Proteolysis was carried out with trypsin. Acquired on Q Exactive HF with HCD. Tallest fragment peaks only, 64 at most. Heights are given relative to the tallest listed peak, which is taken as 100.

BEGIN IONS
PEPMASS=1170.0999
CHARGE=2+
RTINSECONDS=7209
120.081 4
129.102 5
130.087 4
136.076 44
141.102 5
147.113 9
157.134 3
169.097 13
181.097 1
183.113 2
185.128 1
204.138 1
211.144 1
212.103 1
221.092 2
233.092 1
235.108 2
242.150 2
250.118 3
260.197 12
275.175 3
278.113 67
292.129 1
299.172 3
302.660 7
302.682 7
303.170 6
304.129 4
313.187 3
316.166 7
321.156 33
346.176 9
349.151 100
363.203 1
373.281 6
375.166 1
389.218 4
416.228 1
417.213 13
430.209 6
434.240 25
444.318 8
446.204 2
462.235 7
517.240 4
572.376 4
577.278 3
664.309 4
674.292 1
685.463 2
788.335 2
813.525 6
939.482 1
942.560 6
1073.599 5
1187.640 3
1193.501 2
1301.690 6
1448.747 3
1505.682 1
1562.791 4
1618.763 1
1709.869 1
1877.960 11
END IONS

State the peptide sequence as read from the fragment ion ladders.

The neutral mass is 2338.185 Da for the 2+ precursor at m/z 1170.0999.

Start at 19.018 (water plus a proton) and follow the y series from the C-terminus:
y1 147.113: +128.095 = K
y2 260.197: +113.084 = L/I
y3 373.281: +113.084 = L/I
y4 444.318: +71.037 = A
y5 572.376: +128.058 = Q
y6 685.463: +113.087 = L/I
y7 813.525: +128.062 = Q
y8 942.560: +129.035 = E
y9 1073.599: +131.039 = M
y10 1187.640: +114.041 = N
y11 1301.690: +114.050 = N
y12 1448.747: +147.057 = F
y13 1562.791: +114.044 = N
y14 1709.869: +147.078 = F
y16 1877.960: +168.091 = a gap that fits A + P (order open)
Spacing between the final y ion and MH+: 461.23 = residues not identified by this step

b series, reading in from the N-terminus, initial value a proton (1.007):
b? 278.113: +277.106 = a gap that fits N + Y (order open)
b? 349.151: +71.038 = A
b? 462.235: +113.084 = L/I

These steps get as far as {277.106}AL{168.091}FNFNNMEQLQALLK, leaving the gaps open. Mass does not tell L from I, so L stands for either.

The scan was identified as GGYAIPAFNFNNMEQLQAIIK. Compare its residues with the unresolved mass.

277.106 = GGY (calculated 277.106)
168.091 = PA (calculated 168.090)
The whole peptide comes to 2338.178 Da, against 2338.185 measured.

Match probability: 0.99
Marked peaks: {"120.081": "imm F", "129.102": "y(1)-H2O", "130.087": "y(1)-NH3", "136.076": "imm Y", "141.102": "PA-CO internal", "147.113": "y(1)", "157.134": "AI-CO internal", "169.097": "PA internal", "185.128": "AI internal", "211.144": "IP internal", "221.092": "GY internal", "235.108": "YA internal", "242.150": "QL internal", "250.118": "a(3)", "260.197": "y(2)", "278.113": "b(3)", "292.129": "GYA internal", "313.187": "LQA internal", "316.166": "PAF internal", "321.156": "a(4)", "349.151": "b(4)", "373.281": "y(3)", "430.209": "PAFN internal", "434.240": "a(5)", "444.318": "y(4)", "462.235": "b(5)", "572.376": "y(5)", "577.278": "PAFNF internal", "685.463": "y(6)", "813.525": "y(7)", "939.482": "y(16)^2+", "942.560": "y(8)", "1073.599": "y(9)", "1187.640": "y(10)", "1301.690": "y(11)", "1448.747": "y(12)", "1562.791": "y(13)", "1709.869": "y(14)", "1877.960": "y(16)"}